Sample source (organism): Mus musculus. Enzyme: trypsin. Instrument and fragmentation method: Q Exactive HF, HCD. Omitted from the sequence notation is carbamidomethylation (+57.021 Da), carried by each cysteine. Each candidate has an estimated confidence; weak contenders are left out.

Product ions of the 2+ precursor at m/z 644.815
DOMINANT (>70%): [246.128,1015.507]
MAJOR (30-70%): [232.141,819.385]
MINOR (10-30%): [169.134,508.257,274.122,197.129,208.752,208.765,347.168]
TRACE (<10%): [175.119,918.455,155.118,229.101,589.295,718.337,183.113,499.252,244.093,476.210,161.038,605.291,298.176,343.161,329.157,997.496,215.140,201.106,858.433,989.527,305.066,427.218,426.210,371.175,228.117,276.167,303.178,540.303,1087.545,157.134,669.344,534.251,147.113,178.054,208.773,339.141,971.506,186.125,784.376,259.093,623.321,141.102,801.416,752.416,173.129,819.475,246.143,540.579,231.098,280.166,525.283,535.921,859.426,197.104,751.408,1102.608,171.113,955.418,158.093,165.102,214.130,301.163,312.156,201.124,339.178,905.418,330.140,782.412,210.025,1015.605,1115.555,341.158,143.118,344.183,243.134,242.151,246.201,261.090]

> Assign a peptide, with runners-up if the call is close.
CLPVTELEN[+0.9840]GR [high]

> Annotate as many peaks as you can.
{"y1+ +R": 175.119, "y2+ +G": 232.141, "y3+ +N[+0.9840]": 347.168, "y4+ +E": 476.210, "y5+ +L": 589.295, "y6+ +E": 718.337, "y7+ +T": 819.385, "y8+ +V": 918.455, "y9+ +P": 1015.507, "y9++": 508.257, "b2+ +CL": 274.122, "b3+ +P": 371.175, "y1-NH3+": 158.093, "y2-H2O+": 214.130, "y3-H2O+": 329.157, "y3-NH3+": 330.140, "y9-H2O+": 997.496, "y9-H2O++": 499.252, "a2+": 246.128, "int(PV-CO)": 169.134, "int(VT-CO)": 173.129, "int(VT-H2O)": 183.113, "int(PV)": 197.129, "int(VT)": 201.124, "int(EL-CO)": 215.140, "int(TE)": 231.098, "int(EL)": 243.134, "int(PVT-H2O)": 280.166, "int(PVT)": 298.176, "int(TEL)": 344.183, "int(PVTE)": 427.218, "int(PVTEL)": 540.303, "int(PVTELE)": 669.344}

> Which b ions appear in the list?
b2 and b3.